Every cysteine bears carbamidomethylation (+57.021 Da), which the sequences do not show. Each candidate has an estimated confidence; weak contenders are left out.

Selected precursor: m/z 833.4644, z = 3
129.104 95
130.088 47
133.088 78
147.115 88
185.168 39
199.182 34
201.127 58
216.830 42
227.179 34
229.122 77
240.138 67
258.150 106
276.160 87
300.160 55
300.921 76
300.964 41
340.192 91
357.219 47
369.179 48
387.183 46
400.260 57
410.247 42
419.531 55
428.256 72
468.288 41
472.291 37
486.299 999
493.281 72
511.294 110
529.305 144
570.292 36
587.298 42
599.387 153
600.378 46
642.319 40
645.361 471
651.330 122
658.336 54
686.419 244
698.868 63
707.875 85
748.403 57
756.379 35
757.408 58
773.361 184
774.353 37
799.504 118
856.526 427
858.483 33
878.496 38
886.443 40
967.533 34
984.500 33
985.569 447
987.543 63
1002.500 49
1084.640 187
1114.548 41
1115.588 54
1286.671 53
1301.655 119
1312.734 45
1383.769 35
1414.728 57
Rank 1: EKVATPGMTSIADLVEGLSIPIEK - very strong
Elemental formula: C110H188N26O37S
Precursor error: +14.6 ppm
Explained intensity: 74%
Backbone bonds with an ion: 17 of 23
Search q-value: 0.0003
From protein: Proline--tRNA ligase (proS, A0A2X0R1A9)
Protein positions: 253-276
Observed mass: 2497.371 Da
Residues whose order the peaks leave open: E1-K2, P6-S10, P21-I22
Peaks accounted for: 486.299 (y4), 985.569 (y9), 856.526 (y8), 686.419 (y6), 1084.640 (y10), 599.387 (y5), 529.305 (b5), 651.330 (b13 2+), 1301.655 (b13), 799.504 (y7), 511.294 (b5-H2O), 258.150 (b2), 129.104 (y1-H2O), 340.192 (b3-NH3), 147.115 (y1), 276.160 (y2), 707.875 (b14 2+), 229.122 (int. DL), 428.256 (b4), 493.281 (y9 2+), 240.138 (b2-H2O), 698.868 (b14-H2O 2+), 757.408 (b15 2+), 201.127 (int. SI), 1414.728 (b14), 400.260 (y7 2+), 748.403 (b15-H2O 2+), 300.160 (int. IAD), 1115.588 (b11), 1002.500 (b10), 130.088 (y1-NH3), 357.219 (b3), 1312.734 (y12), 587.298 (int. PGMTSI), 410.247 (b4-H2O), 468.288 (y4-H2O), 642.319 (b13-H2O 2+), 1383.769 (y13), 984.500 (b10-H2O)

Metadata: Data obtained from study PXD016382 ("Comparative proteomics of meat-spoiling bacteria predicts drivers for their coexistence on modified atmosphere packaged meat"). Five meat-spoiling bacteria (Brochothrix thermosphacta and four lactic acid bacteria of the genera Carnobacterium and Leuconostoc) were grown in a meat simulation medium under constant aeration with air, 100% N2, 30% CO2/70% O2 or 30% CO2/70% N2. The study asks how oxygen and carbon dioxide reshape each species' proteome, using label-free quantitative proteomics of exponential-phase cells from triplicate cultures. Conditions of this sample: material: bacterial cells; medium: meat simulation medium; time: exponential growth phase. Digestion enzyme: trypsin. Mass spectrometer: Q Exactive HF-X. Fragmentation method: HCD.